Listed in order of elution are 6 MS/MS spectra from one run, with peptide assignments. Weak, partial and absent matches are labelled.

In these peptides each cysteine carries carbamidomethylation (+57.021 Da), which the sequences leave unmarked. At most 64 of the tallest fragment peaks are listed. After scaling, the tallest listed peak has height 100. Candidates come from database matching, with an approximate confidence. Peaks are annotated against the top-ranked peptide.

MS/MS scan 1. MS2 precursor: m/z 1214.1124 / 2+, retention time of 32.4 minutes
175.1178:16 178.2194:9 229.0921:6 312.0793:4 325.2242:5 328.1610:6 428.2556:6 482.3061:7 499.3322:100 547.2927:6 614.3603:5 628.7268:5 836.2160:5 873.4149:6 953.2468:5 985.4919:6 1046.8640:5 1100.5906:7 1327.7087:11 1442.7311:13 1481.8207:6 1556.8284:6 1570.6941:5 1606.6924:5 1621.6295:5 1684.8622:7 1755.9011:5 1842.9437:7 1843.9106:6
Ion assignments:
y1: 175.1178
y4: 499.3322
y5: 614.3603
y9: 1100.5906
y11: 1327.7087
y12: 1442.7311
y15: 1755.9011
y16: 1842.9437
b9: 985.4919
y4-NH3: 482.3061
int NN: 229.0921
int PVK: 325.2242
int NNV: 328.1610
Best candidate: KNNVESAEIDLNE[Methyl]ITEDPVKR (confidence 20%); else KNNVESAEIDLNEITE[Methyl]DPVKR (confidence 20%); else anything else (confidence 60%)
The peaks do not settle the modification site.

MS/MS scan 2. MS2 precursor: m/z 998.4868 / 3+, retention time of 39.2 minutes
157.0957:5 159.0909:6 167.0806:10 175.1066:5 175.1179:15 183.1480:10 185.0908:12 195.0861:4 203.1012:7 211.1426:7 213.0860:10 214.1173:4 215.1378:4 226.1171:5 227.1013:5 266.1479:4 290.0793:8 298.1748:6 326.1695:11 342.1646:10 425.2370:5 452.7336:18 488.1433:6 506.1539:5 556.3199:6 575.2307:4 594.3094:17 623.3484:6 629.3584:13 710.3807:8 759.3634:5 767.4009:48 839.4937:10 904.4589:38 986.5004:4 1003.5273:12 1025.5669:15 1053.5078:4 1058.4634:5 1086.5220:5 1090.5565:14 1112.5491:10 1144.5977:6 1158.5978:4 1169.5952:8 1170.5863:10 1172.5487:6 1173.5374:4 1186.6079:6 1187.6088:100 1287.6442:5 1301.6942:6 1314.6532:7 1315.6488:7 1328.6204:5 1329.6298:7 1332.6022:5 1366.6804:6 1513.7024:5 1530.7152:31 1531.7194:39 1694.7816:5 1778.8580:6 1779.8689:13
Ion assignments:
y1: 175.1179
y5: 623.3484
y6: 710.3807
y7: 767.4009
y8: 904.4589
y8++: 452.7336
y9: 1003.5273
y10: 1090.5565
y11: 1187.6088
y11++: 594.3094
b2: 203.1012
b5: 629.3584
b7: 839.4937
b8: 1025.5669
b10: 1314.6532
b12: 1530.7152
y9-NH3: 986.5004
y11-H2O: 1169.5952
y11-NH3: 1170.5863
b2-H2O: 185.0908
b12-NH3: 1513.7024
a2: 175.1066
int PI-CO: 183.1480
int HG: 195.0861
int PI: 211.1426
int CE: 290.0793
int LPS: 298.1748
int CETD: 506.1539
immonium W: 159.0909
b10 iso1: 1315.6488
b12 iso1: 1531.7194
Best candidate: TTEIR[Dimethyl]PIWCETDYLPSVHGSSLFTR (confidence 75%); else anything else (confidence 25%)

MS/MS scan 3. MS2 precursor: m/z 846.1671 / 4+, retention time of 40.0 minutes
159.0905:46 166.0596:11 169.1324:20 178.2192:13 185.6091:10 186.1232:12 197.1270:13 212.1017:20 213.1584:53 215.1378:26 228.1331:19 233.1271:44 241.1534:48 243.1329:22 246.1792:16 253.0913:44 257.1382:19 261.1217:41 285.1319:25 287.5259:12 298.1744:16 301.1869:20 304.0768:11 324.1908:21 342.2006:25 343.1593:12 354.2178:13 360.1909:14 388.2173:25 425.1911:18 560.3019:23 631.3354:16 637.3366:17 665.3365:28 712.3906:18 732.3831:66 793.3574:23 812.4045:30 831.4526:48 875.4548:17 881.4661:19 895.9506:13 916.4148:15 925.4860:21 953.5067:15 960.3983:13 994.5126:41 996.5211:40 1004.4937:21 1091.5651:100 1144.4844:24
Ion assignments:
y2: 246.1792
y6: 712.3906
y7: 875.4548
y8: 1004.4937
b2: 241.1534
b3: 342.2006
b5: 665.3365
b6: 812.4045
b7: 925.4860
b8: 996.5211
b3-H2O: 324.1908
a2: 213.1584
a5: 637.3366
int TWH: 425.1911
immonium W: 159.0905
Best candidate: [Delta:H(2)C(2)]-TLTWHFIAPNVHDFTWAADKEYTHDIVK (confidence 30%); else anything else (confidence 70%)

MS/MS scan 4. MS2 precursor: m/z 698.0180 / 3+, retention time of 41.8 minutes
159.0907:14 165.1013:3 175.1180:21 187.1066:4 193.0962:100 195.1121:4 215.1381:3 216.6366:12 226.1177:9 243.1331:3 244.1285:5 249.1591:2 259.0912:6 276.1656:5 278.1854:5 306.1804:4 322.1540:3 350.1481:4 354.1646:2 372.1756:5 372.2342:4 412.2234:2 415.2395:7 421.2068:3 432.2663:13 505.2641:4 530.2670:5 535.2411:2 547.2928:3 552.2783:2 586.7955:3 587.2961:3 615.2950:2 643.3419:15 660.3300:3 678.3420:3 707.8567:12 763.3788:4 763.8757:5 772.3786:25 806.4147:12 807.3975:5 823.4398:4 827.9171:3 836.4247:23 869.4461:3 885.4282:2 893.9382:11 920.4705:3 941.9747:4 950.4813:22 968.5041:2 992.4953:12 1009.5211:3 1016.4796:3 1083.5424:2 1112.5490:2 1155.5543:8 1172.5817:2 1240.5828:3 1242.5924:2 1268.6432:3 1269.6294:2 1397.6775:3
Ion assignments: no assignments
Best candidate: no reliable match

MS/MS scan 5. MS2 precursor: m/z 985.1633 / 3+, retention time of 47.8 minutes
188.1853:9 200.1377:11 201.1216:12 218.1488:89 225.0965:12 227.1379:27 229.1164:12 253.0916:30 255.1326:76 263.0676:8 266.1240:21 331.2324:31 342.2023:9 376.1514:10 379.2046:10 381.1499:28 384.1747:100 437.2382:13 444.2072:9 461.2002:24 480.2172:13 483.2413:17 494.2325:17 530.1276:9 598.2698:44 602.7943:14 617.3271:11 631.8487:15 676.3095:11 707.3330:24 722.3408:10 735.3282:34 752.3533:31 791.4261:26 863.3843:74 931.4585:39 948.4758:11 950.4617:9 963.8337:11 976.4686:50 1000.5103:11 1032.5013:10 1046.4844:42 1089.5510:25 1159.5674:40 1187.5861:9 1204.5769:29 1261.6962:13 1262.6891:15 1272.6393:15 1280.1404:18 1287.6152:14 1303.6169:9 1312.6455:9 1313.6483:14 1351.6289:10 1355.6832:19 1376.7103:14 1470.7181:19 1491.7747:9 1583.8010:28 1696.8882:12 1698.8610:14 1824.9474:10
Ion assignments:
y2: 218.1488
y3: 331.2324
y7: 791.4261
y12: 1376.7103
b2: 255.1326
b3: 384.1747
b4: 483.2413
b5: 598.2698
b6: 735.3282
b7: 863.3843
b8: 976.4686
b9: 1089.5510
b10: 1204.5769
b10++: 602.7943
b11++: 676.3095
b17++: 1032.5013
y2-H2O: 200.1377
y2-NH3: 201.1216
y8-NH3++: 437.2382
b11-CH4SO: 1287.6152
b22-NH3++: 1303.6169
a2: 227.1379
a6: 707.3330
a8: 948.4758
prec-CH4SO+++: 963.8337
int DH-CO: 225.0965
int EV: 229.1164
int DH: 253.0916
int DM[Oxidation]: 263.0676
int HQ: 266.1240
int ILD: 342.2023
int LDM[Oxidation]: 376.1514
int HQI: 379.2046
int DHQ: 381.1499
int IDNT: 444.2072
int PFTD: 461.2002
int VDHQ: 480.2172
int DHQI: 494.2325
Best candidate: [Delta:H(2)C(2)]-LDEVDHQILDM[Oxidation]LIDNTRVPFTDIAK (confidence 90%)
Precursor mass error: -7.5 ppm | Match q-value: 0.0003 | Residues whose order the peaks leave open: L1-D2, D14-R17, P19-D22, A24-K25

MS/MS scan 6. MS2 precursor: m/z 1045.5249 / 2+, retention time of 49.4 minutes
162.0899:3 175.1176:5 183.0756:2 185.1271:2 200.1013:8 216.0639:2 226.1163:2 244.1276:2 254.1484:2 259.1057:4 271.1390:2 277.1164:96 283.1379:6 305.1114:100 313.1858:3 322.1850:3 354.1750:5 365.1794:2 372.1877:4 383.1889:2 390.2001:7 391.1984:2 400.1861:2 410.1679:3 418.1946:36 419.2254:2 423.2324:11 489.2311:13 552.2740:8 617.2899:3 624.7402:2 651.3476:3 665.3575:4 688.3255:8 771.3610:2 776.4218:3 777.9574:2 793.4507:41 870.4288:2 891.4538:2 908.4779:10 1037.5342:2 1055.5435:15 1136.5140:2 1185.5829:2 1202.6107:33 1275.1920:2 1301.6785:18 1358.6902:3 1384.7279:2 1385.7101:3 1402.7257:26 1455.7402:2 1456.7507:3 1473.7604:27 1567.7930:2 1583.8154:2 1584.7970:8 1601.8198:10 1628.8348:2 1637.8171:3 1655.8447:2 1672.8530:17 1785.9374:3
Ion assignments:
y1: 175.1176
y2: 322.1850
y3: 423.2324
y4: 552.2740
y5: 665.3575
y6: 793.4507
y7: 908.4779
y8: 1055.5435
y9: 1202.6107
y10: 1301.6785
y10++: 651.3476
y11: 1402.7257
y12: 1473.7604
y13: 1601.8198
y14: 1672.8530
y15: 1785.9374
b2: 305.1114
b3: 418.1946
b4: 489.2311
b5: 617.2899
b6: 688.3255
y6-NH3: 776.4218
y7-NH3: 891.4538
y8-H2O: 1037.5342
y9-NH3: 1185.5829
y11-H2O: 1384.7279
y11-NH3: 1385.7101
y12-H2O: 1455.7402
y13-H2O: 1583.8154
y13-NH3: 1584.7970
y14-NH3: 1655.8447
b3-H2O: 400.1861
b7-H2O: 771.3610
b8-H2O: 870.4288
a2: 277.1164
a3: 390.2001
int IA: 185.1271
int AQ: 200.1013
int DK: 244.1276
int AQA: 271.1390
int IAQ: 313.1858
int AQAT: 372.1877
int FFD: 410.1679
int ATVF: 419.2254
y12-H2O iso1: 1456.7507
Best candidate: [Delta:H(2)C(2)]-DYIAQATVFFDKIETFR (confidence 90%)
Precursor mass error: -8.0 ppm | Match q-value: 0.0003 | Residues whose order the peaks leave open: D1-Y2

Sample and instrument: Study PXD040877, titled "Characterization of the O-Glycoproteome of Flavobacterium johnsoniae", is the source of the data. Taxonomy: Flavobacterium johnsoniae UW101. Digestion enzyme: trypsin. The peptides were measured on Orbitrap Fusion Lumos.